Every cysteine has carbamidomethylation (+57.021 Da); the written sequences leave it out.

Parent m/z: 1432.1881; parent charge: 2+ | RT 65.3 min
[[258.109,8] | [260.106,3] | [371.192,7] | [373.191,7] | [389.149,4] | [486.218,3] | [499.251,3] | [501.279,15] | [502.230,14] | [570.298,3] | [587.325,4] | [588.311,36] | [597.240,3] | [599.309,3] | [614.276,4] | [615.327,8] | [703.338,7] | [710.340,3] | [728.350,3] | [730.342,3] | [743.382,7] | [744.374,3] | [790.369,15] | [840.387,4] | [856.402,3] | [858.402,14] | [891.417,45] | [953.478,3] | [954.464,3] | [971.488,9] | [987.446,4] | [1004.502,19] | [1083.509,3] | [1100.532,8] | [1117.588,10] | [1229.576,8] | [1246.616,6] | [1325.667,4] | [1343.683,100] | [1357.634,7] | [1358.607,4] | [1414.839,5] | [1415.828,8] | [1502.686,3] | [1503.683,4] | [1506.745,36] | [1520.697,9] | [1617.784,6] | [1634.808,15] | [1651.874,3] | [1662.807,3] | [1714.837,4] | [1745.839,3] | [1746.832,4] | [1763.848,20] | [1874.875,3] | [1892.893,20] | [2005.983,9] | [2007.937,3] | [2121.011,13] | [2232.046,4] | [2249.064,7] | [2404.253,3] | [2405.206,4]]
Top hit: LMQELQDLEEQYPELITSDSPTQR
Conf.: almost certain
Close rivals: none found
Modifications: none | Precursor mass error: +0.8 ppm | Matched intensity: 85% | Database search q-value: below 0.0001 | Protein match: DNA ligase (ligA, Q7MBH2) | Protein positions: 38-61 | Measured neutral mass: 2862.362 Da
Ions assigned: y12 (1343.683) | y8 (891.417) | y13 (1506.745) | y5 (588.311) | y15 (1763.848) | y16 (1892.893) | y9 (1004.502) | y7 (790.369) | y4 (501.279) | y14 (1634.808) | b7 (858.402) | b4 (502.230) | y18 (2121.011) | y10 (1117.588) | b12 (1520.697) | b8 (971.488) | y17 (2005.983) | b10 (1229.576) | b9 (1100.532) | internal QE (258.109) | b3 (373.191) | y19 (2249.064) | b11 (1357.634) | internal QEL (371.192) | b6 (743.382) | y6 (703.338) | y19-NH3 (2232.046) | b7-H2O (840.387) | y15-H2O isotope (1746.832) | b12-NH3 (1503.683) | internal MQE (389.149) | y12-H2O (1325.667) | b8-NH3 (954.464) | internal ELQD (486.218) | b6 isotope (744.374) | y15-H2O (1745.839) | b8-H2O (953.478) | b12-H2O (1502.686) | internal MQ (260.106) | y5-H2O (570.298) | internal QELQ (499.251) | b9-NH3 (1083.509) | y16-H2O (1874.875)

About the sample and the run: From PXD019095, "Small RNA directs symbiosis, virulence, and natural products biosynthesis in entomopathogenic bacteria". Sample species: Photorhabdus laumondii. The peptides come from proteins digested with trypsin. MS used: Q Exactive.